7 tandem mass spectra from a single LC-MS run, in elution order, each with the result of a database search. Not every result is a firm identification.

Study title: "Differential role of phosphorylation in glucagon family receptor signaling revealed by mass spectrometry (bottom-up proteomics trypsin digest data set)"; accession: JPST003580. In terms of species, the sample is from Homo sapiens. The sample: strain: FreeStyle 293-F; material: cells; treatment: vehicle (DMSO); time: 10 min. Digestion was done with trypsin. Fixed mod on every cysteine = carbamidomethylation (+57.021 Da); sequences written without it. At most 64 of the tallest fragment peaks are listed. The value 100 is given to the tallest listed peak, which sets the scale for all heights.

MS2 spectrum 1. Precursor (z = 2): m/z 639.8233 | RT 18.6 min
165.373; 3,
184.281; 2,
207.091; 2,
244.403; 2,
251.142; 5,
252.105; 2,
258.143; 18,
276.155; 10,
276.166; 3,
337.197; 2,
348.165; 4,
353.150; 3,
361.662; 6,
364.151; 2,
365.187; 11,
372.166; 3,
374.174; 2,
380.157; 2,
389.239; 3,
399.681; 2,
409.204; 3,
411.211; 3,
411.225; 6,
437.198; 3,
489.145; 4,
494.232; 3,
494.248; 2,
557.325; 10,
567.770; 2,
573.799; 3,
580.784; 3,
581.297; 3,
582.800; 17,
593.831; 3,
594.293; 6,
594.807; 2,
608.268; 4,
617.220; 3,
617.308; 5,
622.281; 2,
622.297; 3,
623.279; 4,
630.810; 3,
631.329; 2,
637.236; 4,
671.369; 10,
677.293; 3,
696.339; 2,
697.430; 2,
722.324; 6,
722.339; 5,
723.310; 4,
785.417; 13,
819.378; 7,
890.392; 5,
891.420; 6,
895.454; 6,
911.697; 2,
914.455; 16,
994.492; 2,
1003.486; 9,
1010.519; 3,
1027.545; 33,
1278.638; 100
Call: HNEIQHMITR
Est. probability: 55%
Alternative assignments: HNIEQHMITR [35%]
The order of two neighbouring residues is in doubt.
Marked peaks under the best match: {"b2": 252.105, "y2": 276.166, "b4": 494.232, "b5": 622.297, "precursor-18^2+": 630.810, "y6": 785.417, "b7": 890.392, "b8": 1003.486, "y8-17": 1010.519, "y8": 1027.545, "precursor": 1278.638}

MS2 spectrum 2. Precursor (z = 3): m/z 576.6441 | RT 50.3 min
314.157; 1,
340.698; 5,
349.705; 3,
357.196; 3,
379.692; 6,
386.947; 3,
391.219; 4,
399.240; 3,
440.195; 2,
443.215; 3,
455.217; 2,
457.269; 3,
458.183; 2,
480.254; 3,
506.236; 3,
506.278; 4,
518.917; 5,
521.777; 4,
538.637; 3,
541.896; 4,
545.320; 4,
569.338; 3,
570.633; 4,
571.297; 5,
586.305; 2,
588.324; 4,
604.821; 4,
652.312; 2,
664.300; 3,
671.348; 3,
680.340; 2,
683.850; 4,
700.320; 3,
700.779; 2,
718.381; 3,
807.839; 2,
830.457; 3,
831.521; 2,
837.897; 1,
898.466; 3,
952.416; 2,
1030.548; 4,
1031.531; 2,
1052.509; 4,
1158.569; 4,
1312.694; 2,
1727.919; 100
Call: DARNKLAELEEALQK
Est. probability: 90%
Alternative assignments: n/a
PTMs: none
Elemental formula: C73H126N22O26
Error: -6.3 ppm
Protein's organism: Homo sapiens
Marked peaks: {"b6-18^2+": 340.698, "b6^2+": 349.705, "b4-17": 440.195, "y8^2+": 480.254, "b9^2+": 506.278, "precursor-18^3+": 570.633, "y5-17": 571.297, "y5": 588.324, "b13-18^2+": 718.381, "y7": 830.457, "b8": 898.466, "y9": 1030.548, "precursor": 1727.919}

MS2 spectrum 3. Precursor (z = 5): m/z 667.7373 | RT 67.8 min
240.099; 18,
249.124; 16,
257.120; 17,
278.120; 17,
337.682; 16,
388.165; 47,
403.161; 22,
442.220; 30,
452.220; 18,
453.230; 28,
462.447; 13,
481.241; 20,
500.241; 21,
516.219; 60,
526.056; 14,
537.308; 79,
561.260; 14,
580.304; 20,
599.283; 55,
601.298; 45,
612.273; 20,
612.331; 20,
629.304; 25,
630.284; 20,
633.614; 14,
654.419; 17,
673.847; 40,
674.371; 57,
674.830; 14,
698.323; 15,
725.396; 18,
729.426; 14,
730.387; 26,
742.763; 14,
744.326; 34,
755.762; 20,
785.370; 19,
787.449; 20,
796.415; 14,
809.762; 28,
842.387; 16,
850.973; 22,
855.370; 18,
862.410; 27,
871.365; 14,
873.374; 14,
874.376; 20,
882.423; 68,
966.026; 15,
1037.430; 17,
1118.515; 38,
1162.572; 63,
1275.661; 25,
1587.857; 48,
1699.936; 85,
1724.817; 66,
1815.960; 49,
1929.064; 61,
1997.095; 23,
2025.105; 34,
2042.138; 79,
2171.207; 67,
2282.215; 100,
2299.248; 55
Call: MQQQLDEYQELLDIKLALDMEIHAYRK
Est. probability: 99%
Alternative assignments: n/a
PTMs: none
Elemental formula: C147H236N38O46S2
Error: -7.1 ppm
Protein's organism: Homo sapiens
Marked peaks: {"b3": 388.165, "b4": 516.219, "y4": 537.308, "b5-17": 612.273, "b5": 629.304, "y11^2+": 673.847, "y5": 674.371, "y12^2+": 730.387, "b6": 744.326, "y6": 787.449, "y14^2+": 850.973, "b7-18": 855.370, "b7": 873.374, "y9": 1162.572, "y10": 1275.661, "y13": 1587.857, "y15": 1815.960, "y16": 1929.064, "y17-17": 2025.105, "y17": 2042.138, "y18": 2171.207, "y19-17": 2282.215, "y19": 2299.248}

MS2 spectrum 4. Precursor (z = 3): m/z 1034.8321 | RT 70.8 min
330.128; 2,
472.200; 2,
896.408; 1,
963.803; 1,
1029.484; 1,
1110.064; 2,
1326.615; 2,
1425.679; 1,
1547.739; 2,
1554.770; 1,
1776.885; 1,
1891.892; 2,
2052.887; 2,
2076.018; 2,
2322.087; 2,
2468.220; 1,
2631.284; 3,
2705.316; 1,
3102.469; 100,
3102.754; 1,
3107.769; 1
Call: DVDAAYMNKVELEAKVDALMDEINFMK
Est. probability: 90%
Alternative assignments: n/a
PTMs: none
Elemental formula: C135H216N32O45S3
Error: -0.5 ppm
Protein's organism: Homo sapiens
Marked peaks: {"b3": 330.128, "b5": 472.200, "y7": 896.408, "y11": 1326.615, "y12": 1425.679, "b16": 1776.885, "b17": 1891.892, "b19": 2076.018, "b21": 2322.087, "y21": 2468.220, "y22": 2631.284, "precursor": 3102.469}

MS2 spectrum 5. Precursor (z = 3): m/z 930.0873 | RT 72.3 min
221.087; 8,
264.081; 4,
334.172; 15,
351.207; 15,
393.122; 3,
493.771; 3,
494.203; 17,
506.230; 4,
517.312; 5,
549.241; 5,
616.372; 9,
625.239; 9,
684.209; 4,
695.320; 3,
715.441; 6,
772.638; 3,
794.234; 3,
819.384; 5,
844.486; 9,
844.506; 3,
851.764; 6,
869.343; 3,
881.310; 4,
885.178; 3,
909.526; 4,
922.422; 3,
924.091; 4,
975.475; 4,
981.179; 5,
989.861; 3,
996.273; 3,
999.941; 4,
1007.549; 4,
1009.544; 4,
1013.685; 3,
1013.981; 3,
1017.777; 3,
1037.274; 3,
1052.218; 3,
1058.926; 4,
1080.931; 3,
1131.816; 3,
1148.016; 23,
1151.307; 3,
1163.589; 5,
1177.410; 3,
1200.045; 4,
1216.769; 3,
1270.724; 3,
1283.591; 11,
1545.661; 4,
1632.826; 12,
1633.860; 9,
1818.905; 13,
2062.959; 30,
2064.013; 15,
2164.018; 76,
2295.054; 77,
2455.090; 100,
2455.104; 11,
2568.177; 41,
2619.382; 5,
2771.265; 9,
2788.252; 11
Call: GYLCMTDEWFSEYVYEVVVDRK
Est. probability: 99%
Alternative assignments: n/a
PTMs: only the fixed ones
Elemental formula: C127H182N28O39S2
Error: -5.7 ppm
Protein's organism: Homo sapiens
Marked peaks: {"b3": 334.172, "CMT internal": 393.122, "b4": 494.203, "y4": 517.312, "y5": 616.372, "b5": 625.239, "y6": 715.441, "y7": 844.486, "precursor-18^3+": 924.091, "y8": 1007.549, "y18^2+": 1148.016, "y13": 1632.826, "y14": 1818.905, "y16": 2062.959, "y17": 2164.018, "y18": 2295.054, "y19": 2455.090, "y20": 2568.177, "precursor": 2788.252}

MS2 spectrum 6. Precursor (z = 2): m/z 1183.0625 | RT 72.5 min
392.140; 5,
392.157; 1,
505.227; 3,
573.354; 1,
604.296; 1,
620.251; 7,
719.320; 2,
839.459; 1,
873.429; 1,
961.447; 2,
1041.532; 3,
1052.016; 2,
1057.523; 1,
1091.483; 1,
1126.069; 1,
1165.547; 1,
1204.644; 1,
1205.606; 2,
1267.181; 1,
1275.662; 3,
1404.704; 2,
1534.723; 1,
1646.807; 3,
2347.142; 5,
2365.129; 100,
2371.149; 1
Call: DFELDVLEEAYTTEHWLVR
Est. probability: 99%
Alternative assignments: n/a
PTMs: none
Elemental formula: C108H157N25O35
Error: -7.2 ppm
Protein's organism: Homo sapiens
Marked peaks: {"b3": 392.140, "b4": 505.227, "y4": 573.354, "b5": 620.251, "b6": 719.320, "y6": 839.459, "y14^2+": 873.429, "b8": 961.447, "y8": 1041.532, "y17^2+": 1052.016, "y10": 1275.662, "y11": 1404.704, "y13": 1646.807, "precursor": 2365.129}

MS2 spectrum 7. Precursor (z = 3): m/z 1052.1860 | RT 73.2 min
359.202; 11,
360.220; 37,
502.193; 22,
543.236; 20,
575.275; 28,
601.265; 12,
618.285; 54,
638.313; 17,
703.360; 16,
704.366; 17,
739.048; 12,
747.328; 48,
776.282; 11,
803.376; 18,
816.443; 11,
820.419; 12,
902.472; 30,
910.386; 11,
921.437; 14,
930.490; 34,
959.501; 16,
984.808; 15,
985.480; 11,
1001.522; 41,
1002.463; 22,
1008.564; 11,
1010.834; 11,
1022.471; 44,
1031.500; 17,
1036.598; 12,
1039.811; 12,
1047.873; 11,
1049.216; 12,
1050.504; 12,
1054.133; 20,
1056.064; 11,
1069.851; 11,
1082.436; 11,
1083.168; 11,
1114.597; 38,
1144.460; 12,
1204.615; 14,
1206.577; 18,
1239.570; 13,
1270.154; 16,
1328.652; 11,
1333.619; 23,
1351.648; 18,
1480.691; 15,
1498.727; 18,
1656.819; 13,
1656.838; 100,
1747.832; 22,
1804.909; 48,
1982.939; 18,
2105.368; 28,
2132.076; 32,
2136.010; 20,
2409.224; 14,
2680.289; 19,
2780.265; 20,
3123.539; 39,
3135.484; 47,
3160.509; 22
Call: ADFNAVEYINTLFPTEQSLANIDEVVNK
Est. probability: 90%
Alternative assignments: n/a
PTMs: none
Elemental formula: C141H216N34O48
Error: -4.6 ppm
Protein's organism: Homo sapiens
Marked peaks: {"y3": 360.220, "b5-17": 502.193, "PTEQS internal": 543.236, "b6-17": 601.265, "b6": 618.285, "y6": 703.360, "b7": 747.328, "y7": 816.443, "b8": 910.386, "y8": 930.490, "y9": 1001.522, "y10": 1114.597, "y21^2+": 1204.615, "b12": 1351.648, "b13": 1498.727, "y15": 1656.838, "y19": 2132.076, "b19-18": 2136.010}